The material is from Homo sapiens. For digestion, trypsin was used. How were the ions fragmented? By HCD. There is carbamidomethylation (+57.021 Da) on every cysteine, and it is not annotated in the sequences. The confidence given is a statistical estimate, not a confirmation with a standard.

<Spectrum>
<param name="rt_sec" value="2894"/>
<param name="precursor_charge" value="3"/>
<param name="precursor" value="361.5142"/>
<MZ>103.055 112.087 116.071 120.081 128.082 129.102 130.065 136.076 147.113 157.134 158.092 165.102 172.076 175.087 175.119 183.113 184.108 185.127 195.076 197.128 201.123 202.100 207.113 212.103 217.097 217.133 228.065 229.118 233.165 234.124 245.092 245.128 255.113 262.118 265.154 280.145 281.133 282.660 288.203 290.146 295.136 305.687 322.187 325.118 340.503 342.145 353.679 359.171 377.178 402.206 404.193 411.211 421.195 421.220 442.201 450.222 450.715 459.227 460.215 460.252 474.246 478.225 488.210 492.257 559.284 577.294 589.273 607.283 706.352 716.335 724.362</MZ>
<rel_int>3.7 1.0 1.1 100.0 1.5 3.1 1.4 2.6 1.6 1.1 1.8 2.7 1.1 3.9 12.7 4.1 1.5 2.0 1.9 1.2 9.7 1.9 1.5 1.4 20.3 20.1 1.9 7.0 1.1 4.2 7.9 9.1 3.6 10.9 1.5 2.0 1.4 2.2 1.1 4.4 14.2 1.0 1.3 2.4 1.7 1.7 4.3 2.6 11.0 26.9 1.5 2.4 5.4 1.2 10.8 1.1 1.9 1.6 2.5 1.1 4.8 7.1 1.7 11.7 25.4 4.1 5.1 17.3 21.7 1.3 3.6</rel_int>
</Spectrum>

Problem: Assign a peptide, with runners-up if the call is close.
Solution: FNPFVTSDR (0.99)

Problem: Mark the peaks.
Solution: 112.087 = R-NH3 immonium, 120.081 = F immonium, 158.092 = y1-NH3, 175.119 = y1, 183.113 = internal-VT-H2O, 184.108 = internal-NP-CO, 201.123 = internal-VT, 212.103 = internal-NP, 217.133 = internal-PF-CO, 234.124 = a2, 245.092 = b2-NH3, 245.128 = internal-PF, 262.118 = b2, 280.145 = y5-H2O++, 290.146 = y2, 342.145 = b3-NH3, 353.679 = y6-H2O++, 359.171 = b3, 377.178 = y3, 402.206 = y7-H2O++, 411.211 = y7++, 459.227 = y8-H2O++, 460.215 = y4-H2O, 478.225 = y4, 559.284 = y5-H2O, 577.294 = y5, 706.352 = b6, 724.362 = y6